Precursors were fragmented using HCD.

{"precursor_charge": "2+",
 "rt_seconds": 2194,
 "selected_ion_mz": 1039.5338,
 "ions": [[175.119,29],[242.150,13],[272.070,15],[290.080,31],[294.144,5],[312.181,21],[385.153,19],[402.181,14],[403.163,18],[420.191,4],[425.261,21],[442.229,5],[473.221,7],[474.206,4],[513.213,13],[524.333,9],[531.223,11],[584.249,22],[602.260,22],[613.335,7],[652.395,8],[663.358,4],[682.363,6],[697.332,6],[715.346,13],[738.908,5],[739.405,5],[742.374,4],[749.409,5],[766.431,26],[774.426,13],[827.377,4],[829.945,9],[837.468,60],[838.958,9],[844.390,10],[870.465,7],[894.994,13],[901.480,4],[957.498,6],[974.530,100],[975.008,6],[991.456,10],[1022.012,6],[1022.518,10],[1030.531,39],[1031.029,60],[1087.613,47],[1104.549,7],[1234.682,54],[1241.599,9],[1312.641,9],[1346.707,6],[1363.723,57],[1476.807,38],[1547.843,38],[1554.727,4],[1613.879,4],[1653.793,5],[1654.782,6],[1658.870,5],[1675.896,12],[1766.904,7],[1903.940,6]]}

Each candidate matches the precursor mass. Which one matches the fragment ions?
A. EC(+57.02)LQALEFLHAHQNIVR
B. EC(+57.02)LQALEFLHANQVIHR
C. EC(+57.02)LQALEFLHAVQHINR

Answer: B
The counts of b and y ions that match are 26 for A, 33 for B and 26 for C.

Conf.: high
Fragment matches: 974.530: y8, 837.468: y7, 1031.029: p-NH3²⁺, 1363.723: y11, 1234.682: y10, 1087.613: y9, 1030.531: p-H2O²⁺, 1547.843: y13, 1476.807: y12, 290.080: b2, 175.119: y1, 766.431: y6, 602.260: b5, 584.249: b5-H2O, 312.181: y2, 425.261: y3, 385.153: b3-H2O, 403.163: b3, 272.070: b2-H2O, 402.181: int. C(+57.02)LQ, 513.213: b4-H2O, 242.150: int. LQ, 894.994: y15²⁺, 774.426: y13²⁺, 715.346: b6, 1675.896: y14, 531.223: b4, 991.456: b8, 844.390: b7, 1241.599: b10, 524.333: y4, 1312.641: b11, 829.945: y14-NH3²⁺, 652.395: y5, 1104.549: b9, 1766.904: b15, 473.221: int. C(+57.02)LQA, 957.498: y8-NH3, 1654.782: b14+i, 697.332: b6-H2O, 1903.940: b16, 1346.707: y11-NH3, 682.363: y11²⁺, 975.008: y16²⁺, 739.405: y12²⁺+i, 1653.793: b14, 738.908: y12²⁺, 442.229: int. QALE, 1658.870: y14-NH3, 749.409: y6-NH3, 1554.727: b13